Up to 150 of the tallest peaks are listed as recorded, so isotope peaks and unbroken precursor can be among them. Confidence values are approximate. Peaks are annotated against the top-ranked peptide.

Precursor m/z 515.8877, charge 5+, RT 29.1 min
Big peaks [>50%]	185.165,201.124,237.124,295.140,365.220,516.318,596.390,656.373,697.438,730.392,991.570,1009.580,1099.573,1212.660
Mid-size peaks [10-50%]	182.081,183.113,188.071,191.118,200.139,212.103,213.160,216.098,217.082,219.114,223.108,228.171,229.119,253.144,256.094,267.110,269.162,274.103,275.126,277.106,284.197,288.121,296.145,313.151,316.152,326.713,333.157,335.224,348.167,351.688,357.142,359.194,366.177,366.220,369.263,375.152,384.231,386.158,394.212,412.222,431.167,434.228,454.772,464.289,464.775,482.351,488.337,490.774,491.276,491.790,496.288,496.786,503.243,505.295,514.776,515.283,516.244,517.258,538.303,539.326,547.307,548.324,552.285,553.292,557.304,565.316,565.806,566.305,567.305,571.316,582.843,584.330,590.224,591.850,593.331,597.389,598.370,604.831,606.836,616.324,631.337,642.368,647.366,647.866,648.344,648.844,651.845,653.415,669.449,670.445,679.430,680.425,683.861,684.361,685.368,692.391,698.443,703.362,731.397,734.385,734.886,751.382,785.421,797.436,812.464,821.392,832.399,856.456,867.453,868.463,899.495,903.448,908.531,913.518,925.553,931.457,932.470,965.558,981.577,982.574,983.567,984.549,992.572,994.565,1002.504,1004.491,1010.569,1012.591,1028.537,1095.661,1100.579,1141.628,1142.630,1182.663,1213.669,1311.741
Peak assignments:
- 237.124: y2 +AF
- 365.220: y3 +K
- 183.113: y3++
- 464.289: y4 +V
- 593.331: y5 +E
- 730.392: y6 +H
- 867.453: y7 +H
- 434.228: y7++
- 490.774: y8++ +I
- 604.831: y10++ +DI
- 648.344: y11++ +S
- 683.861: y12++ +A
- 734.385: y13++ +T
- 213.160: b2 +VL
- 369.263: b3 +R
- 482.351: b4 +I
- 596.390: b5 +N
- 697.438: b6 +T
- 908.531: b9 +PGG
- 454.772: b9++
- 1009.580: b10 +T
- 505.295: b10++
- 219.114: y2-H2O
- 538.303: y9-H2O++
- 679.430: b6-H2O
- 991.570: b10-H2O
- 496.288: b10-H2O++
- 185.165: a2
- 212.103: int. PGG
- 216.098: int. GGT
- 256.094: int. ASD-H2O
- 274.103: int. ASD
- 295.140: int. NTP-H2O
- 313.151: int. NTP
- 316.152: int. SDI
- 348.167: int. HEV-H2O
- 359.194: int. GTVT
- 366.177: int. HEV
- 375.152: int. TASD
- 412.222: int. PGGTV
- 296.145: int. NTP-H2O iso1
- 366.220: y3 iso1
- 491.276: y8++ iso1
- 496.786: b10-H2O++ iso1
- 597.389: b5 iso1
- 648.844: y11++ iso1
- 684.361: y12++ iso1
- 698.443: b6 iso1
- 731.397: y6 iso1
- 734.886: y13++ iso1
- 868.463: y7 iso1
- 992.572: b10-H2O iso1
Suggested sequence: VLRINTPGGTVTASDIIHHEVKAF - firm
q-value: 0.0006
Source protein: Putative Signal peptide peptidase SppA (NITMOv2_3323, A0A0K2GFI8)
Species: Nitrospira moscoviensis
Neutral mass: 2574.402 Da
Stretches of unproven order: V1-L2, P7-G9, D15-I16, A23-F24

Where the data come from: The origin of the sample is Nitrospira moscoviensis. The protein sample was treated with chymotrypsin for digestion. Instrument for these spectra: Q Exactive.